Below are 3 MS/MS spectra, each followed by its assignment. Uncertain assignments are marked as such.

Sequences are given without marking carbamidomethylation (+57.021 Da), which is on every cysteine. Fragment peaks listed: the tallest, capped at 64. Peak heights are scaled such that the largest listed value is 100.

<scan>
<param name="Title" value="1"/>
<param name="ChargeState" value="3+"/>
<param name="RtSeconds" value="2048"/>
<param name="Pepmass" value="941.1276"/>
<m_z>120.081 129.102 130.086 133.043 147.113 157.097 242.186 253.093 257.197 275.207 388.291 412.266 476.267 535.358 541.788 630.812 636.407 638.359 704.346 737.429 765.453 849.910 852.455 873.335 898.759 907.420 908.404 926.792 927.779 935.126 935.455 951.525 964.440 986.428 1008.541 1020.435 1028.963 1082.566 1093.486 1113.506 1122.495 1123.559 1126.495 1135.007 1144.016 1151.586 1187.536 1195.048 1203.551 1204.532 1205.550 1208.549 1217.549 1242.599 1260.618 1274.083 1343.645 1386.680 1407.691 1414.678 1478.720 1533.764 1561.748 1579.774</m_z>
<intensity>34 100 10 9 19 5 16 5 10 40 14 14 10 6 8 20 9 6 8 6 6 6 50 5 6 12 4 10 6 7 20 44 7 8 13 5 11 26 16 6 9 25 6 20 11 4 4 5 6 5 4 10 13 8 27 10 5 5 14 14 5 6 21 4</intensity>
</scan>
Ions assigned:
mz,ion
147.113,y1
275.207,y2
388.291,y3
535.358,y4
636.407,y5
765.453,y6
1008.541,y8
1123.559,y9
1260.618,y10
630.812,y10^2
1407.691,y11
704.346,y11^2
1478.720,y12
1579.774,y13
1205.550,y20^2
157.097,b1
412.266,b3
638.359,b5
737.429,b6
852.455,b7
951.525,b8
476.267,b8^2
1082.566,b9
541.788,b9^2
1242.599,b10
1343.645,b11
1414.678,b12
1561.748,b13
849.910,b14^2
907.420,b15^2
964.440,b16^2
1028.963,b17^2
1093.486,b18^2
1144.016,b19^2
1217.549,b20^2
1274.083,b21^2
130.086,y1-NH3
257.197,y2-H2O
1135.007,b19-H2O^2
1208.549,b20-H2O^2
129.102,a1
1386.680,a12
935.126,parent-H2O^3
935.455,parent-NH3^3
242.186,internal LK
253.093,internal HD
120.081,imm F
133.043,imm C(cam)
Plausible peptides:
1) (carb)-LVRPEVDVMCTAFHDNEETFLKK	likely

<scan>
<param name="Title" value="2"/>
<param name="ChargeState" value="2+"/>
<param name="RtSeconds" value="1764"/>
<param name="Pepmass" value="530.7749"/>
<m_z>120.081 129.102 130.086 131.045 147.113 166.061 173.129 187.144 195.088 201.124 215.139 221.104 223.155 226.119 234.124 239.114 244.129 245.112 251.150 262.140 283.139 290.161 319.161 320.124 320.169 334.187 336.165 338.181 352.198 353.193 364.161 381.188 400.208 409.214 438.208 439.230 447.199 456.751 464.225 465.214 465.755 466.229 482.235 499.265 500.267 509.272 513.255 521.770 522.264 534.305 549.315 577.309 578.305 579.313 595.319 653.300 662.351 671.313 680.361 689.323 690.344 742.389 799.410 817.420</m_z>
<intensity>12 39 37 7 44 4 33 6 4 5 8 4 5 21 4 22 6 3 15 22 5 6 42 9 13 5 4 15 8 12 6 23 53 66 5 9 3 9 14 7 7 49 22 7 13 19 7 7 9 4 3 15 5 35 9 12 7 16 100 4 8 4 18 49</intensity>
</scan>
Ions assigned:
mz,ion
147.113,y1
262.140,y2
319.161,y3
466.229,y4
579.313,y5
290.161,y5^2
680.361,y6
817.420,y7
409.214,y7^2
465.755,y8^2
131.045,b1
244.129,b2
381.188,b3
482.235,b4
595.319,b5
742.389,b6
799.410,b7
400.208,b7^2
129.102,y1-H2O
130.086,y1-NH3
245.112,y2-NH3
662.351,y6-H2O
456.751,y8-H2O^2
226.119,b2-H2O
464.225,b4-H2O
577.309,b5-H2O
353.193,a3
521.770,parent-H2O^2
522.264,parent-NH3^2
187.144,internal TL-CO
215.139,internal TL
221.104,internal HT-H2O
223.155,internal LH-CO
239.114,internal HT
251.150,internal LH
320.124,internal FGD
334.187,internal LHT-H2O
352.198,internal LHT
499.265,internal HTLF
120.081,imm F
Plausible peptides:
1) (carb)-SLHTLFGDK	probable
Molecular formula: C47H73N13O15; Share of listed intensity explained: 80%

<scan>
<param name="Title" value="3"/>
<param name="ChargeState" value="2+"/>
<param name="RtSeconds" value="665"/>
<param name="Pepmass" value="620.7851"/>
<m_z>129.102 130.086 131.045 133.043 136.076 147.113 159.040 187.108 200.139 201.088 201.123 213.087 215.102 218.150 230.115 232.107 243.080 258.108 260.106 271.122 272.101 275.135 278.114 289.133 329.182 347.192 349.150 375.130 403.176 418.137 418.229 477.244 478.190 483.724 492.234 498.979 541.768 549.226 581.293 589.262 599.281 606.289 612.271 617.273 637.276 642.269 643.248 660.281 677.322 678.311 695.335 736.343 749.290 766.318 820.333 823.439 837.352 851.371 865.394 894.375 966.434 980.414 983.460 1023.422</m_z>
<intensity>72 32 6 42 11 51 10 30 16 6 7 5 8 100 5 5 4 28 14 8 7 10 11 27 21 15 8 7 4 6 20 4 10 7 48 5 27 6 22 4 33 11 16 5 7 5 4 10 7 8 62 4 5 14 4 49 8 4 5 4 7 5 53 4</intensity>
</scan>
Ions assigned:
mz,ion
147.113,y1
218.150,y2
347.192,y3
418.229,y4
581.293,y5
695.335,y6
983.460,y8
492.234,y8^2
541.768,y9^2
159.040,b1
258.108,b2
418.137,b3
660.281,b5
894.375,b7
1023.422,b8
129.102,y1-H2O
130.086,y1-NH3
200.139,y2-H2O
201.123,y2-NH3
329.182,y3-H2O
677.322,y6-H2O
678.311,y6-NH3
966.434,y8-NH3
483.724,y8-NH3^2
642.269,b5-H2O
643.248,b5-NH3
131.045,a1
230.115,a2
612.271,parent-NH3^2
201.088,internal AE
260.106,internal VC
278.114,internal NY
289.133,internal CK
349.150,internal NYA
403.176,internal CKN
477.244,internal KNYA
478.190,internal NYAE
133.043,imm C(cam)
136.076,imm Y
Plausible peptides:
1) (carb)-DVCKNYAEAK	probable
Molecular formula: C51H81N15O19S; Share of listed intensity explained: 76%

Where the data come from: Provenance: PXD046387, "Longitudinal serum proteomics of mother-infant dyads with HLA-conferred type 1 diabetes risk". This one is from Homo sapiens. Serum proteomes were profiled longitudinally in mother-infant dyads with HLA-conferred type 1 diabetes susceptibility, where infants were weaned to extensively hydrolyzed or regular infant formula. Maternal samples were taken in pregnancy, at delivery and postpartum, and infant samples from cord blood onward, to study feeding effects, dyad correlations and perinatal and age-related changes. Peptides were generated by digestion with trypsin. For these measurements the instrument was Q Exactive HF and fragmentation was done by HCD.